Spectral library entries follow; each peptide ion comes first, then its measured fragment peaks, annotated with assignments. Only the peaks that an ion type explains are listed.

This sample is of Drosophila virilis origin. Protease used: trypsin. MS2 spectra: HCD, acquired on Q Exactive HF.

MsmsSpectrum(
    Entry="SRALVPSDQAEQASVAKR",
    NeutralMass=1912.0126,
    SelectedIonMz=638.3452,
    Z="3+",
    masses=np.array([175.119, 374.255, 428.176, 499.336, 513.276, 527.331, 560.351, 631.390, 759.450, 826.443, 888.483, 954.494, 959.531, 1154.590]),
    heights=np.array([10, 8, 16, 9, 8, 100, 35, 33, 33, 35, 33, 13, 13, 15]),
    assignment=["y1", "y3", "int. PSDQ", "a5", "b10²⁺", "b5", "y5", "y6", "y7", "b8", "y8", "b9", "y9", "b11"]
)
Match confidence: confident